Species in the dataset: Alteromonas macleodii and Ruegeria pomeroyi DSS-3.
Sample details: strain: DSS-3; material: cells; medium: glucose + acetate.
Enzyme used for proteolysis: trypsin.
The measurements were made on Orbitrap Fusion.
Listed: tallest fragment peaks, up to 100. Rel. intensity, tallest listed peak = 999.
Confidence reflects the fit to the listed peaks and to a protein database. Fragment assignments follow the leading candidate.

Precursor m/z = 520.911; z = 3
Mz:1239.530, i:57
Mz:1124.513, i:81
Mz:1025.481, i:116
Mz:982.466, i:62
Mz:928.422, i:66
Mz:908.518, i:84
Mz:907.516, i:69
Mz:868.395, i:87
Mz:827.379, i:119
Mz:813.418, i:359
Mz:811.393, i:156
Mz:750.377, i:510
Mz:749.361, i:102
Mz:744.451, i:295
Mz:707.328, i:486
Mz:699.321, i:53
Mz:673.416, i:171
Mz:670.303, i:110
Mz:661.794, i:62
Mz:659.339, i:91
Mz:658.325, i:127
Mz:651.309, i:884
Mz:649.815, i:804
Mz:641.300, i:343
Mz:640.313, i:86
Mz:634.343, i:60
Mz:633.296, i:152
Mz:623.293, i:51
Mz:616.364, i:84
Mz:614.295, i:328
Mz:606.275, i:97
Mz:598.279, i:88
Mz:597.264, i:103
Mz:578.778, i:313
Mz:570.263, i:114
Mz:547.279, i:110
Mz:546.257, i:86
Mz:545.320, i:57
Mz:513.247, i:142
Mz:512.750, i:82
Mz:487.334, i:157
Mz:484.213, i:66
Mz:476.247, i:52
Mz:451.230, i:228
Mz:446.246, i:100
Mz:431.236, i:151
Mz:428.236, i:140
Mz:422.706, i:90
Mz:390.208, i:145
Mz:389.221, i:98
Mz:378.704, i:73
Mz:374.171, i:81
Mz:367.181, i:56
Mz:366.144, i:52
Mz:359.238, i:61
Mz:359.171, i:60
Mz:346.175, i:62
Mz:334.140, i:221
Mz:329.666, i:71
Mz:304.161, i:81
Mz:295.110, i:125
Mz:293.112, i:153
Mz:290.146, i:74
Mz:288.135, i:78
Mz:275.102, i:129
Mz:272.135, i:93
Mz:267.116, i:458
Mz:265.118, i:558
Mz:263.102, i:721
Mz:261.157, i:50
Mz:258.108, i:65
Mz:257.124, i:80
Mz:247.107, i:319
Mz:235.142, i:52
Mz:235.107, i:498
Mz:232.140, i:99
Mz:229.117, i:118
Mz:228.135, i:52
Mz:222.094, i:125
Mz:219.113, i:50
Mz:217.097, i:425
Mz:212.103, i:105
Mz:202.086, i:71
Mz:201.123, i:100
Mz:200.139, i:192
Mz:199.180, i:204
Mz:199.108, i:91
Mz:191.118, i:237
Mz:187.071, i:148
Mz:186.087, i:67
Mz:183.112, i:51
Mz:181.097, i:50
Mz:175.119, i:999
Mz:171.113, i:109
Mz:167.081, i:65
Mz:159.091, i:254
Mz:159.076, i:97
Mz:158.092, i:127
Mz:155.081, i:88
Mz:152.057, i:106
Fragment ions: y1 = 175.12; y2 = 290.15; y3 = 446.25; y5 = 658.33; y5²⁺ = 329.67; y6²⁺ = 422.71; y9²⁺ = 578.78; y10²⁺ = 614.30; y11²⁺ = 649.82; y12²⁺ = 707.33; b2 = 263.10; b3 = 334.14; y1-NH3 = 158.09; y2-H2O = 272.14; y3-H2O = 428.24; y5-H2O = 640.31; y5-NH3 = 641.30; y6-NH3 = 827.38; y7-NH3 = 928.42; y8-NH3 = 1025.48; y8-H2O²⁺ = 512.75; y8-NH3²⁺ = 513.25; y9-NH3²⁺ = 570.26; a2 = 235.11; int(AAN) = 257.12; int(DAA) = 258.11; int(PDRD) = 484.21; int(PTWPD) = 597.26; immonium W = 159.09
First choice: FDAANPTWPDRDR - very strong, 99%
Protein match: Transketolase (tkt, Q5LSA3); Protein positions: 56-68; Observed mass: 1559.711 Da